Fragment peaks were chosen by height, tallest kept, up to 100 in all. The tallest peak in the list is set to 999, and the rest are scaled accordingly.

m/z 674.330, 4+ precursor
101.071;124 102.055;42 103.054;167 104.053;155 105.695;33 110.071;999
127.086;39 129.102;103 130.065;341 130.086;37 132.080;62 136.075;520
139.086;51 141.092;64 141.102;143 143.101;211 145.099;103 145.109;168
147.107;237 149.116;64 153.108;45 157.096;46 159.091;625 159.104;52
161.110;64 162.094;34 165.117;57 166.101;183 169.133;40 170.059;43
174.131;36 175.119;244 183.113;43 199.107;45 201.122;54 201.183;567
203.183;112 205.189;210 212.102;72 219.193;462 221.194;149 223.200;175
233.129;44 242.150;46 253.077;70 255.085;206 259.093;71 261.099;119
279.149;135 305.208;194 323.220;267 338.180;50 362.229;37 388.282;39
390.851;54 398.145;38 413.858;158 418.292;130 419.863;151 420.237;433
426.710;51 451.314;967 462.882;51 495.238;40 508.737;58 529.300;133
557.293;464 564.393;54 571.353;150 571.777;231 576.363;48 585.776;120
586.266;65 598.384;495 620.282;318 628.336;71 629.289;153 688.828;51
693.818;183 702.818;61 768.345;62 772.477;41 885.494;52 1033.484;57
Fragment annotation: 110.071 Imm-H | 451.314 y1 | 159.091 Imm-W | 136.075 Imm-Y | 598.384 y2 | 557.293 b2 | 420.237 b1 | 620.282 b8-H2O²⁺ | 305.208 tag ion | 693.818 b9-H2O²⁺ | 104.053 Imm-M | 629.289 b8²⁺ | 419.863 b8³⁺ | 279.149 b2²⁺ | 529.300 a2 | 585.776 b7²⁺ | 768.345 b10²⁺ | 702.818 b9²⁺ | 1033.484 b6 | 390.851 b7³⁺ | 426.710 b5-H2O²⁺ | 102.055 Imm-E
What it could be:
  [iTRAQ8plex]-DHPESYHSFMWNNFFK[iTRAQ8plex] - confident, 99%
PTMs: an iTRAQ 8-plex tag on the N-terminus and an iTRAQ 8-plex tag on K16
Calculated mass: 2693.2947 Da
Bond coverage: 9 of 15
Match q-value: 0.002
Measured neutral mass: 2693.291 Da
Residues whose order the peaks leave open: P3-Y6, W11-F14

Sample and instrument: Protease: trypsin. Instrument = Q Exactive.